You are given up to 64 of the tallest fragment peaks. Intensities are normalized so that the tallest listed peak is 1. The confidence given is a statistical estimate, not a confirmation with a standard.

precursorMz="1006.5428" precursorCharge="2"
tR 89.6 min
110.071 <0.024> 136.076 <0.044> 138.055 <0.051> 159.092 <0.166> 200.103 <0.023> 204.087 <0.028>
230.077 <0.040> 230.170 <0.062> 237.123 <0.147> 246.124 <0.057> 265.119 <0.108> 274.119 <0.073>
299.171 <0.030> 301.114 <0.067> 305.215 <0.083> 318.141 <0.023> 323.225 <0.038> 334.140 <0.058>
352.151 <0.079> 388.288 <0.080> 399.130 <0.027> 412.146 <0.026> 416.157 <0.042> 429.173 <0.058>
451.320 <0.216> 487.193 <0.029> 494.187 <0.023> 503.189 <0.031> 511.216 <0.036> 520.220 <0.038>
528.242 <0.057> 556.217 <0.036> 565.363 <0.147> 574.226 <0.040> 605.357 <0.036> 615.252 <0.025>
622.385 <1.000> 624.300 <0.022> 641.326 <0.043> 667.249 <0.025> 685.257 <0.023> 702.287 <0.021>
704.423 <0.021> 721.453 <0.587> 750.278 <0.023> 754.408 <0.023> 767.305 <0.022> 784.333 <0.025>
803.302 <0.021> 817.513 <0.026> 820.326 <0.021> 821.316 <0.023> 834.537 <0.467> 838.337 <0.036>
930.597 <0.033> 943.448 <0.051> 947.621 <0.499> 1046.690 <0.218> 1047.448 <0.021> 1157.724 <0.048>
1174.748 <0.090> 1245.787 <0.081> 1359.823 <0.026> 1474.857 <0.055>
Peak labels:
| m/z | ion |
|---|---|
| 136.076 | immonium Y |
| 159.092 | immonium W |
| 200.103 | internal AQ |
| 230.077 | internal DN |
| 237.123 | a2 |
| 246.124 | internal SW-CO |
| 265.119 | b2 |
| 274.119 | internal SW |
| 299.171 | internal AQV |
| 301.114 | internal DNA |
| 305.215 | whole tag |
| 334.140 | b3-H2O |
| 352.151 | b3 |
| 416.157 | internal WDN |
| 429.173 | internal DNAQ |
| 451.320 | y1 |
| 487.193 | internal WDNA |
| 503.189 | internal SWDN |
| 520.220 | b4-H2O |
| 565.363 | y2 |
| 605.357 | y3-NH3 |
| 622.385 | y3 |
| 704.423 | y4-NH3 |
| 721.453 | y4 |
| 750.278 | b6-NH3 |
| 767.305 | b6 |
| 817.513 | y5-NH3 |
| 820.326 | b7-H2O |
| 821.316 | b7-NH3 |
| 834.537 | y5 |
| 838.337 | b7 |
| 930.597 | y6-NH3 |
| 947.621 | y6 |
| 1046.690 | y7 |
| 1047.448 | b9-H2O |
| 1157.724 | y8-NH3 |
| 1174.748 | y8 |
| 1245.787 | y9 |
| 1359.823 | y10 |
| 1474.857 | y11 |
Putative peptide: TYSWDNAQVLLVGNK(tmtpro)
Confidence in the match: 0.70
Other candidates: TYSWDNAQVILVGNK(tmtpro) [0.30]
The sequence fits with Ile and with Leu.

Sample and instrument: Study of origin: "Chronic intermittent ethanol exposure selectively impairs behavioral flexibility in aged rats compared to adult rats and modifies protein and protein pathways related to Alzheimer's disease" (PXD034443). The sample was obtained from Rattus norvegicus. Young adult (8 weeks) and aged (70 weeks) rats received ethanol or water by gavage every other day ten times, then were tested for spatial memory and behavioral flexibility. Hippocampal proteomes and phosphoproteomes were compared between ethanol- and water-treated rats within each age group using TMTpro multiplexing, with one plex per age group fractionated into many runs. Sample conditions: material: hippocampus; time: young adult (8 weeks old at start); tmt mix: ethanol gavage and water gavage rats; fraction: 2. The digestion used trypsin. Spectra from Q Exactive HF.